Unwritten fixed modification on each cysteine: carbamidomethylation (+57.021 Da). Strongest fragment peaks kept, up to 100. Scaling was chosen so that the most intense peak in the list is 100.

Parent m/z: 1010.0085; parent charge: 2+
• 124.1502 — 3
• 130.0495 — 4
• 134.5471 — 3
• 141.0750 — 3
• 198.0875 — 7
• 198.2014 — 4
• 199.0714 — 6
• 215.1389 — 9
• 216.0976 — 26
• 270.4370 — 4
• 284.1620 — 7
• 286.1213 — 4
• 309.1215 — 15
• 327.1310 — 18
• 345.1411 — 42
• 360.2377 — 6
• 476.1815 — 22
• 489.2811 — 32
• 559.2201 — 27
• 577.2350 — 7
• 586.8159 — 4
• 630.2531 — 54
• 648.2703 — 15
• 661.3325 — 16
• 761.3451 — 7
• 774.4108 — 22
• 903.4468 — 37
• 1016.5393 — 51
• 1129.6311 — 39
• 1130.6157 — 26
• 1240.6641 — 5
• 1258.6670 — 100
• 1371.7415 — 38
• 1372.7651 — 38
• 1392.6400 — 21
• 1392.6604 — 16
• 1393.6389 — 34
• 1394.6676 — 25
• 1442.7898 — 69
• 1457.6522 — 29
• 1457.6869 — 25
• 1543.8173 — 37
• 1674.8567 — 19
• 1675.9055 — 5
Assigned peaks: y3 (360.2377) | y4 (489.2811) | y6 (661.3325) | y7 (774.4108) | y8 (903.4468) | y9 (1016.5393) | y10 (1129.6311) | y11 (1258.6670) | y12 (1371.7415) | y13 (1442.7898) | y14 (1543.8173) | y15 (1674.8567) | b1 (130.0495) | b3 (345.1411) | b4 (476.1815) | b5 (577.2350) | b6 (648.2703) | b7 (761.3451) | y11-H2O (1240.6641) | b2-H2O (199.0714) | b3-H2O (327.1310) | b5-H2O (559.2201) | b6-H2O (630.2531) | int. SQ-H2O (198.0875) | int. SQ (216.0976)
Putative peptide: (ac)-SSQMTAIELLELGDEGRK (confidence 0.99)
Precursor error: +1.7 ppm
Matched intensity: 72%
Backbone bonds with an ion: 13 of 17
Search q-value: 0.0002
Protein: NADH dehydrogenase [ubiquinone] 1 subunit C2 (LOC113497614, A0A7E5VXK5)
Position in protein: 2-19
Stretches of unproven order: S2-Q3, G13-D14, G16-K18

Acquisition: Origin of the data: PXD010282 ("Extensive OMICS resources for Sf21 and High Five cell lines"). Organisms in this study: Spodoptera frugiperda and Trichoplusia ni. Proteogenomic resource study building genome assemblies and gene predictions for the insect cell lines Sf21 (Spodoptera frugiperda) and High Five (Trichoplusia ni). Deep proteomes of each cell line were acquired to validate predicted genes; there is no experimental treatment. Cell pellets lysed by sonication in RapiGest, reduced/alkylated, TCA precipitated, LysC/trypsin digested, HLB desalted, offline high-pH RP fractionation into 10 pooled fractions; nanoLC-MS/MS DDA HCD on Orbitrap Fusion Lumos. Experimental condition: strain: High Five; material: cells; extract: tryptic peptides, high pH reversed-phase prefractionated; method: MaxQuant Andromeda peak list, HCD FTMS. Digestion of the proteins employed trypsin. The peak lists were processed by MaxQuant, which moves fragments of known charge to their 1+ m/z.